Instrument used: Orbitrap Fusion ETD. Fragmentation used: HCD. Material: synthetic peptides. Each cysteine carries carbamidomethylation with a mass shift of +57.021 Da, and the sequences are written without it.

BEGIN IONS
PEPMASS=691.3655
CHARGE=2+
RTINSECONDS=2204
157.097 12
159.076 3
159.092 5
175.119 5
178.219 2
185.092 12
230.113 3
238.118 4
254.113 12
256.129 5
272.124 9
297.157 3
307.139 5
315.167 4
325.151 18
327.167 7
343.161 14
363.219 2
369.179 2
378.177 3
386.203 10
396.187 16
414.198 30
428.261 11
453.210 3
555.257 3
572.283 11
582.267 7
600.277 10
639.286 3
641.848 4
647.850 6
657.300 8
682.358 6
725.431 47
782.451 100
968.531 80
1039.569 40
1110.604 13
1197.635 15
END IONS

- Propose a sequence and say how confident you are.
  SPSAAWGPSLGPVR [almost certain, 99%]

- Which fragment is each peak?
  a2 (157.097), internal-SA (159.076), immonium W (159.092), y1 (175.119), b2 (185.092), internal-SAA (230.113), internal-PSA-H2O (238.118), b3-H2O (254.113), internal-PSA (256.129), b3 (272.124), a4 (315.167), b4-H2O (325.151), internal-PSAA (327.167), b4 (343.161), y7²⁺ (363.219), a5 (386.203), b5-H2O (396.187), b5 (414.198), y4 (428.261), a6 (572.283), b6-H2O (582.267), b6 (600.277), b7-H2O (639.286), y13²⁺ (647.850), b7 (657.300), precursor-H2O²⁺ (682.358), y7 (725.431), y8 (782.451), y9 (968.531), y10 (1039.569), y11 (1110.604), y12 (1197.635)